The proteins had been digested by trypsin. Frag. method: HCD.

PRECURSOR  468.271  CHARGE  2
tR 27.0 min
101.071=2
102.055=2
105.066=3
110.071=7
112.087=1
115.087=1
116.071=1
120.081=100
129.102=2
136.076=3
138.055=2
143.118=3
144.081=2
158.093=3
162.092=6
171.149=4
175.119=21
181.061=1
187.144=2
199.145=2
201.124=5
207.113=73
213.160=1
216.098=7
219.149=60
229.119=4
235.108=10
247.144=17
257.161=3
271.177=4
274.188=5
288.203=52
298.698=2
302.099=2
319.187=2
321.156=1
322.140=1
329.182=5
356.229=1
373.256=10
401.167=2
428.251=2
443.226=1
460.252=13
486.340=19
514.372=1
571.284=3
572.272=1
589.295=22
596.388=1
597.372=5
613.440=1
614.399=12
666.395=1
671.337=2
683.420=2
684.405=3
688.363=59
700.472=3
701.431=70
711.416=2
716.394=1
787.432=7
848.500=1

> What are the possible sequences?
SFSQLVVR
How sure: high

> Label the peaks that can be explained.
101.07: Imm-Q
112.09: Imm-R-NH3
120.08: Imm-F
158.09: y1-NH3
171.15: internal-VV-CO
175.12: y1
199.15: internal-VV
207.11: a2
213.16: internal-LV
216.10: internal-SQ
235.11: b2
257.16: y2-NH3
274.19: y2
322.14: b3
329.18: internal-SQL
356.23: y3-NH3
373.26: y3
428.25: internal-SQLV
486.34: y4
597.37: y5-NH3
614.40: y5
683.42: y6-H2O
684.41: y6-NH3
701.43: y6
848.50: y7

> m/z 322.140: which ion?
m/z 322.140 is b3: the first 3 residues (SFS), charge 1+.

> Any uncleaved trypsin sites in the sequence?
None.

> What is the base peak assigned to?
m/z 120.081 is labelled Imm-F, which refers to the immonium ion of phenylalanine.